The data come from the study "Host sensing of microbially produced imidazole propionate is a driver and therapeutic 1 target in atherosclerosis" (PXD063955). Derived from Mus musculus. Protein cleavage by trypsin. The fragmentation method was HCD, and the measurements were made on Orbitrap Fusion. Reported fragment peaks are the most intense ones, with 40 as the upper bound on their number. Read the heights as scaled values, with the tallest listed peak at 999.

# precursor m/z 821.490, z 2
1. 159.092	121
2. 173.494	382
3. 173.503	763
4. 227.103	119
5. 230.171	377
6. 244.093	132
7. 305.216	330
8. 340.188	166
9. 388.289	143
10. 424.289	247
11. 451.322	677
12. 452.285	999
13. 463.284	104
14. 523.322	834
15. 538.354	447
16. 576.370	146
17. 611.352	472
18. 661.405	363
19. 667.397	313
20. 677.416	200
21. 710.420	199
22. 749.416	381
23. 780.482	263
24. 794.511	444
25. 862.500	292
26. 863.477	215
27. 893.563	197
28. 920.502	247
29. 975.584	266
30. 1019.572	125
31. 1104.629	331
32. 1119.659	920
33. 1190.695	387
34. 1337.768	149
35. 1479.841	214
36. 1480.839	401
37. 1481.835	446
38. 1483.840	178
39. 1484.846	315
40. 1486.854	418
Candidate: (+304.21)-FAPELLESK(+304.21) (confidence 99%)
PTMs: a TMTpro tag on the N-terminus and a TMTpro tag on K9 | Elemental formula: C64[13C]14H126N12[15N]4O21 | Theoretical neutral mass: 1640.9635 Da | Bonds covered: 7 of 8 | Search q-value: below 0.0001 | Source protein: DNA replication complex GINS protein SLD5 (Gins4, Q99LZ3) | Species: Mus musculus | Neutral mass: 1640.965 Da
Peak annotations:
227.103,int. PE
305.216,whole tag
340.188,int. PEL
424.289,a1
451.322,y1
452.285,b1
523.322,b2
538.354,y2
667.397,y3
749.416,b4
780.482,y4
862.500,b5
893.563,y5
975.584,b6
1104.629,b7
1119.659,y7
1190.695,y8